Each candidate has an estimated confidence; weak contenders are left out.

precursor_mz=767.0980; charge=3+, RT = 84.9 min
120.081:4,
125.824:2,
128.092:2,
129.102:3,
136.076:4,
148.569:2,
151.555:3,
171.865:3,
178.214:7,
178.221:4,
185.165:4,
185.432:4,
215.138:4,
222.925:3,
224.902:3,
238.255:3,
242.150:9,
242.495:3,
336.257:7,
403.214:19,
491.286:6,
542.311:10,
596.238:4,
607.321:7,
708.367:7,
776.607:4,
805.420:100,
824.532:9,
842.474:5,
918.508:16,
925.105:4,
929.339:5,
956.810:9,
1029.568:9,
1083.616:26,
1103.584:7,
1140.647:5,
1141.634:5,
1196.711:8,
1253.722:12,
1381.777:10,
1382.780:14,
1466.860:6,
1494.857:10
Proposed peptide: IQTLRVLSGDLGQLPTGIRDF
Match confidence: 90%
PTMs: none; Formula: C102H171N29O31; Calculated monoisotopic mass: 2298.2696 Da; Mass error: +1.1 ppm; Protein: Phosphoenolpyruvate carboxykinase [GTP], mitochondrial (PCK2, Q16822); Residues: 27-47
Peak identities:
607.32 → y5+
708.37 → y6+
805.42 → y7+
403.21 → y7++
918.51 → y8+
1103.58 → y10+
1029.57 → y19++
242.15 → b2+
824.53 → b7+
1083.62 → b10+
542.31 → b10++
1253.72 → b12+
1381.78 → b13+
1494.86 → b14+
1466.86 → a14+
215.14 → TL internal
120.08 → F immonium
1382.78 → b13+ 13C

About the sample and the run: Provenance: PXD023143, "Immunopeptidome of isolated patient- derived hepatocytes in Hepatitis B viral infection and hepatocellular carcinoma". Taxon: Homo sapiens. The sample: extract: HLA-I bound peptides (immunoprecipitation). No protease step here; the peptides were measured undigested. Which instrument and fragmentation? Orbitrap Fusion Lumos and HCD.